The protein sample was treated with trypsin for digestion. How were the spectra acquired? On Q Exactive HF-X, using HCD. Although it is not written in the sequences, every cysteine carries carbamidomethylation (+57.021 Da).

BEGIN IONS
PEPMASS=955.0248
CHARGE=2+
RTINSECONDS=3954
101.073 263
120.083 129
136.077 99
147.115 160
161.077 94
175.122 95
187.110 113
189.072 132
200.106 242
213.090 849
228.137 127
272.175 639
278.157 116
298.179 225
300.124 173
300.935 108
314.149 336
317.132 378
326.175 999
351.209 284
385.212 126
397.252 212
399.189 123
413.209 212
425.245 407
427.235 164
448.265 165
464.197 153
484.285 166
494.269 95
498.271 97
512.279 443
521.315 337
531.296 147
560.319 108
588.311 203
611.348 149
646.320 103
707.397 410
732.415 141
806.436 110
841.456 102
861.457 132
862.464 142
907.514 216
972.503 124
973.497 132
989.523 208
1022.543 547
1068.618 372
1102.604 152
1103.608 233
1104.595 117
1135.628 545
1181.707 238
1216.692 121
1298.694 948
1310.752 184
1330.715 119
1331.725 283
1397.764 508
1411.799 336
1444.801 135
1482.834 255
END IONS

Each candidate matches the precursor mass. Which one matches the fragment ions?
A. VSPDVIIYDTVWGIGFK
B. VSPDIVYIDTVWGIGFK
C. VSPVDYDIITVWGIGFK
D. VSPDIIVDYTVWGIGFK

Choose B, VSPDIVYIDTVWGIGFK. Number of matched b and y ions: 10 for A, 13 for B, 6 for C and 9 for D.

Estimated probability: 99%
Fragment matches:
ion	m/z
immonium F	120.083
immonium Y	136.077
y1	147.115
b2	187.110
internal GIG	228.137
internal SPD	300.124
internal PDI	326.175
y3	351.209
b4	399.189
internal SPDI	413.209
internal PDIV	425.245
a5	484.285
b5-H2O	494.269
b5	512.279
y5	521.315
internal PDIVY	588.311
b6	611.348
y6	707.397
y8	907.514
y9	1022.543
y10	1135.628
y11	1298.694
y12	1397.764
Likely also present: AQNLATELLPVIDNLER (2+), giving y1 175.122, b2 200.106, b3 314.149, b4 427.235, b5 498.271, y4 531.296, y5 646.320, b8 841.456, y9 1068.618, y10 1181.707, y11 1310.752, y12 1411.799, y13 1482.834